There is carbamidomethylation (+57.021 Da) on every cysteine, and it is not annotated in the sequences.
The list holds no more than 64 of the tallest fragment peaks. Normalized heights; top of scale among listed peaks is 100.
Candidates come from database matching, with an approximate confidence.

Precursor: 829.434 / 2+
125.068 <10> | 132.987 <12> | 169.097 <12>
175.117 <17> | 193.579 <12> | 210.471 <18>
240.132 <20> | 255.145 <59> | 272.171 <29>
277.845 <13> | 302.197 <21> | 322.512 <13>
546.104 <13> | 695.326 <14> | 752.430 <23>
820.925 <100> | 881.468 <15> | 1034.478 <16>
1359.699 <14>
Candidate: RIESYQEGAPAAIPR (strong, 90%)
Modifications: none
Calculated mass: 1656.8584 Da
Explained intensity: 67%
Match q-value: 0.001
Taxon: Phaeodactylum tricornutum
Stretches of unproven order: R1-Q6, G8-A9, P10-I13
Annotation: parent-NH3 2+ (820.925), y2-NH3 (255.145), y2 (272.171), y8 (752.430), internal APA (240.132), y1 (175.117), b9 (1034.478), y9 (881.468), internal AP (169.097)

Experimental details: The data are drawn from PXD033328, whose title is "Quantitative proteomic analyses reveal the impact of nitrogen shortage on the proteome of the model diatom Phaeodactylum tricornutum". Sample: Phaeodactylum tricornutum. Sample details: strain: Pt1 CCMP2561; material: cells; time: 7 days. Protein digestion was performed with trypsin. Spectra from Q Exactive HF, fragmentation method HCD.